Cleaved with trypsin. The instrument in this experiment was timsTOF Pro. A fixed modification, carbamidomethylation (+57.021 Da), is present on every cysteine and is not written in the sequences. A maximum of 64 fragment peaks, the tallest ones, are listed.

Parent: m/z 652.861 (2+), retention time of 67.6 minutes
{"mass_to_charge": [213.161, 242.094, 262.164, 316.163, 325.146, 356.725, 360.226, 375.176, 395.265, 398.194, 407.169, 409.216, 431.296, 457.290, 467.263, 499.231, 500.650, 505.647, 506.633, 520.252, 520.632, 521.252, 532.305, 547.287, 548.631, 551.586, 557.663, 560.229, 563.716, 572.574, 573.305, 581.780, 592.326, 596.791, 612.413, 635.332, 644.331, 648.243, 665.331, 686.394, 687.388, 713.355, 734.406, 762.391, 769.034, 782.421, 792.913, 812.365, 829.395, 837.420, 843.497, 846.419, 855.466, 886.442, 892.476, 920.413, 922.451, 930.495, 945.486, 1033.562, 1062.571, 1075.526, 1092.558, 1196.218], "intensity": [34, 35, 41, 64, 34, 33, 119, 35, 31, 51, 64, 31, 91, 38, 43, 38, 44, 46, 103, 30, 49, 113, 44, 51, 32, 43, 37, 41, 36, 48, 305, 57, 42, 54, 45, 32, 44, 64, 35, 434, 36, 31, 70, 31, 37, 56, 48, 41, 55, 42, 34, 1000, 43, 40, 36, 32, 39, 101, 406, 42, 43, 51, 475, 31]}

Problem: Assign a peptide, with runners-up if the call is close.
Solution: LVFVCLGNINR
Probability: 99%

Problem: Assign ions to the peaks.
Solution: 573.31 is y5, 686.39 is y6, 846.42 is y7, 945.49 is y8, 1092.56 is y9, 213.16 is b2, 360.23 is b3, 829.40 is y7-NH3, 1075.53 is y9-NH3, 886.44 is b8-NH3, 407.17 is internal FVC, 520.25 is internal FVCL

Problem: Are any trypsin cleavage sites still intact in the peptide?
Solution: No missed cleavages.

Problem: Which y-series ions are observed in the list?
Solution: y5, y6, y7, y8 and y9.

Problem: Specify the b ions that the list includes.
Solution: b2 and b3.

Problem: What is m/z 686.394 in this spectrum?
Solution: That peak, m/z 686.394, is y6: the last 6 residues (LGNINR), charge 1+.